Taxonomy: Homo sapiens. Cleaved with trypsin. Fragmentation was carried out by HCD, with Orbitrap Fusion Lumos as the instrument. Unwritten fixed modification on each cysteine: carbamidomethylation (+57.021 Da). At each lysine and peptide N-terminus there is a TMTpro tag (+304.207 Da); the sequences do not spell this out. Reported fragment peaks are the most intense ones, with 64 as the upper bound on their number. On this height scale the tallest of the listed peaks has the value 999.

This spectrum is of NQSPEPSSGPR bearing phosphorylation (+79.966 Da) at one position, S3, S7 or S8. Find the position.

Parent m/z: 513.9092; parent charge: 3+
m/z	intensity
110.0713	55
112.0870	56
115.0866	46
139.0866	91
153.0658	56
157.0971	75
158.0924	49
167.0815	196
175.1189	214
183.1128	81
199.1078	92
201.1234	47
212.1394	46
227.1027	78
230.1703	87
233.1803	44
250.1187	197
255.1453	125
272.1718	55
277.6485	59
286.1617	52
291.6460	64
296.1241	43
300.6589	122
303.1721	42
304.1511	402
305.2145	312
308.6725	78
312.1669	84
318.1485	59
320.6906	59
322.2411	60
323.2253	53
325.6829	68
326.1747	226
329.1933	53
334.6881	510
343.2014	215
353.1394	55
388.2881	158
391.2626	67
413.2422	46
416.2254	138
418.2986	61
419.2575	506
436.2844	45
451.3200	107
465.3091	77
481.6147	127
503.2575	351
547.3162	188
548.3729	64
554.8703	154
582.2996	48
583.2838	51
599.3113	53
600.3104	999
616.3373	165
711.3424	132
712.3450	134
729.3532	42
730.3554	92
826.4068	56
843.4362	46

Supporting ion data: y6(2+) at 300.6589, y5 at 503.2575 and y6 at 600.3104. Fit: S3, not S7. Supporting ion data: y4 at 416.2254, y5 at 503.2575 and y6 at 600.3104. Fit: S3, not S8. S3 bears the modification, and the peptide is NQS(ph)PEPSSGPR.

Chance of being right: 99%
Assignments:
imm(R-17)	112.0870
y1-17	158.0924
y1	175.1189
int. PE-28	199.1078
int. PE	227.1027
y2-17	255.1453
y2	272.1718
y6(2+)	300.6589
cleaved tag	305.2145
y3-17	312.1669
y3	329.1933
a1	391.2626
y4	416.2254
b1	419.2575
y5	503.2575
b2	547.3162
y6-18	582.2996
y6-17	583.2838
y6	600.3104
b3-98	616.3373
y7-18	711.3424
y7	729.3532
y8	826.4068